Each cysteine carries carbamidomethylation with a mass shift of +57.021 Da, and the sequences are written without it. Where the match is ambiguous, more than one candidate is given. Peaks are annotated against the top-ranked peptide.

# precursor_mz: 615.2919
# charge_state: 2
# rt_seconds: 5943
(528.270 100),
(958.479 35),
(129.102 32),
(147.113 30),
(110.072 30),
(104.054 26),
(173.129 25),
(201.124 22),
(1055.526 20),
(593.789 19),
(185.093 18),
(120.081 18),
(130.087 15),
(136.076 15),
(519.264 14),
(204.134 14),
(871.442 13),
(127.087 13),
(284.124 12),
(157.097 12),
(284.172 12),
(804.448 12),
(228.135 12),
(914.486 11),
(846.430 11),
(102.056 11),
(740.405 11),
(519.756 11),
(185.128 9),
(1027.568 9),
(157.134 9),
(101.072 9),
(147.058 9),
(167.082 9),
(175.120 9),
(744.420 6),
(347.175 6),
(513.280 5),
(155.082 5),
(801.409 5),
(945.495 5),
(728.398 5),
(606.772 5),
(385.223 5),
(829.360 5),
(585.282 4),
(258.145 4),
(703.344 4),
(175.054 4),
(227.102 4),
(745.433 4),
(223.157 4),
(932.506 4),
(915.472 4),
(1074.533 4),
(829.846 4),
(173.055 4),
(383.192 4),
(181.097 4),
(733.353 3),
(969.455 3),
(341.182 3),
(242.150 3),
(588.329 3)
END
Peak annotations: {"528.270": "y9++", "958.479": "y8+", "129.102": "y1-H2O+", "147.113": "y1+", "110.072": "immonium H", "104.054": "immonium M", "1055.526": "y9+", "185.093": "int(PS)", "130.087": "y1-NH3+", "519.264": "y9-H2O++", "871.442": "y7+", "157.097": "int(PS-CO)", "284.172": "y2+", "228.135": "int(NI)", "740.405": "y6+", "519.756": "y9-NH3++", "101.072": "immonium Q", "147.058": "a1+", "167.082": "int(PS-H2O)", "513.280": "y4+", "385.223": "y3+", "175.054": "b1+", "242.150": "int(IQ)"}
Candidate: (+43.01)-MPSMNIQTHK (0.99)
Modified residues: carbamylation on the N-terminus; Chemical formula: C50H84N16O16S2; Explained intensity: 57%

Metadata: Organism of origin: Homo sapiens. Sample details: material: cell line; strain: IGROV1. Digestion of the proteins employed trypsin. Ion dissociation was performed by HCD.